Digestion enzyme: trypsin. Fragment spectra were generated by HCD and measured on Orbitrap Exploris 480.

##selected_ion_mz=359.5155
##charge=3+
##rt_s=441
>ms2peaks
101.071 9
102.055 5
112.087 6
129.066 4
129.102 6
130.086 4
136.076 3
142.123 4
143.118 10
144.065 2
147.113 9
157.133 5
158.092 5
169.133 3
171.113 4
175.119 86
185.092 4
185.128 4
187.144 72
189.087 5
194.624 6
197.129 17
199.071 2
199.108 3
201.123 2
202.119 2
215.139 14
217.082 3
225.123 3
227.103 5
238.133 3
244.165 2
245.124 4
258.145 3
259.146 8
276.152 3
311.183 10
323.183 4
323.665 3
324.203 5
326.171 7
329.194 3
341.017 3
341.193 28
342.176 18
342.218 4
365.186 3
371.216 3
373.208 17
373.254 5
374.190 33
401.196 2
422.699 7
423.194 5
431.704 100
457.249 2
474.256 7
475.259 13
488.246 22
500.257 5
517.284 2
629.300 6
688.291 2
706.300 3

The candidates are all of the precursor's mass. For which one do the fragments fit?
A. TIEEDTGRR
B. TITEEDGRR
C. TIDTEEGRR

Best fit: C

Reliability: 99%
Fragment matches: {"102.06": "imm. E", "112.09": "imm. R-NH3", "158.09": "y(1)-NH3+", "175.12": "y(1)+", "187.14": "a(2)+", "189.09": "int. DT-CO", "194.62": "y(3)++", "197.13": "b(2)-H2O+", "199.07": "int. DT-H2O", "215.14": "b(2)+", "217.08": "int. DT", "259.15": "y(4)++", "323.67": "y(5)++", "365.19": "y(6)-H2O++", "371.22": "y(3)-NH3+", "374.19": "y(6)++", "422.70": "y(7)-H2O++", "423.19": "y(7)-NH3++", "431.70": "y(7)++", "488.25": "y(8)++", "500.26": "y(4)-NH3+", "517.28": "y(4)+", "629.30": "y(5)-NH3+"}